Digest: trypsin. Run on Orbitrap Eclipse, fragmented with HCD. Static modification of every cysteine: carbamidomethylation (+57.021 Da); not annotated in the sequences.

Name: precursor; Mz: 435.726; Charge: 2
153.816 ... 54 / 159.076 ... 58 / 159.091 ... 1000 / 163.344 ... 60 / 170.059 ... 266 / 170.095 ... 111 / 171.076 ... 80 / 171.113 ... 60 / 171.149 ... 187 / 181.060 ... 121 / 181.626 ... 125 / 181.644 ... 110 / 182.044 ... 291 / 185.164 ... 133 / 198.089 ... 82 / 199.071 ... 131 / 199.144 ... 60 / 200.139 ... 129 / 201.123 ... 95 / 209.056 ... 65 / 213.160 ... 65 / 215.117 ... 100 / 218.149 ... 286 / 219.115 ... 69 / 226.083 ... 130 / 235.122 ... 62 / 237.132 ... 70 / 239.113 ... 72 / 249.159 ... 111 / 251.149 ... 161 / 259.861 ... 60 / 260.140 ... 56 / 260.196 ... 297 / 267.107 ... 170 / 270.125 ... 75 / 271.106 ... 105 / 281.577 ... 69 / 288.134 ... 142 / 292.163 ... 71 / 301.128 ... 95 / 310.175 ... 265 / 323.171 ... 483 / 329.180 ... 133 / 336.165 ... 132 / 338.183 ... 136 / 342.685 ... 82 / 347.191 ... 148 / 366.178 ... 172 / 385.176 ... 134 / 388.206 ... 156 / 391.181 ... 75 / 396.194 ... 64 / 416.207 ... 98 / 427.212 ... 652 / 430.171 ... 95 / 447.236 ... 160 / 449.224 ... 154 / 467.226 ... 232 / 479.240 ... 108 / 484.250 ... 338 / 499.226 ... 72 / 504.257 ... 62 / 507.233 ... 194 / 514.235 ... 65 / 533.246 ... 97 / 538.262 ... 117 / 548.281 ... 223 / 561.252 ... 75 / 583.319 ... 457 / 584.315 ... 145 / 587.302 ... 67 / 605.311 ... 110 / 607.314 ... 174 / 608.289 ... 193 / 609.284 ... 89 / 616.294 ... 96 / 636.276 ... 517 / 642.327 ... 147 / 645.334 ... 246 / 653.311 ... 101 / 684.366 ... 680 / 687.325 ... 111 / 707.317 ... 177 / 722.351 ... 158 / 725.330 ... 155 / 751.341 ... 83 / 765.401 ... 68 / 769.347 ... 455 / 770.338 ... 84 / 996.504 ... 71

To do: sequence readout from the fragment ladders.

The precursor appears at m/z 435.726 with charge 2+; its neutral mass is 869.437 Da.

y series, reading in from the C-terminus, initial value water plus a proton (19.018):
y2 218.149: +199.131 = perhaps A + K (order unknown)
y3 347.191: +129.042 = E
y4 484.250: +137.059 = H
y5 583.319: +99.069 = V
y6 684.366: +101.047 = T
MH+ minus the last y ion: 186.08 = W

That gives WTVHE[199.131]; these steps do not settle the rest.

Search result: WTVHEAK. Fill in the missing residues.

Gap 199.131 -> AK (199.132)
Its calculated mass is 869.440 Da, and the precursor gives 869.437.

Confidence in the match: confident, 99%
Labelled peaks:
y2+	218.149
y3+	347.191
y4+	484.250
y5+	583.319
y5++	292.163
y6+	684.366
y6++	342.685
b2+	288.134
y2-H2O+	200.139
y2-NH3+	201.123
y3-H2O+	329.180
y4-NH3+	467.226
b2-H2O+	270.125
a2+	260.140
precursor-NH3++	427.212
internal TVH	338.183
internal VHE	366.178
imm. W	159.091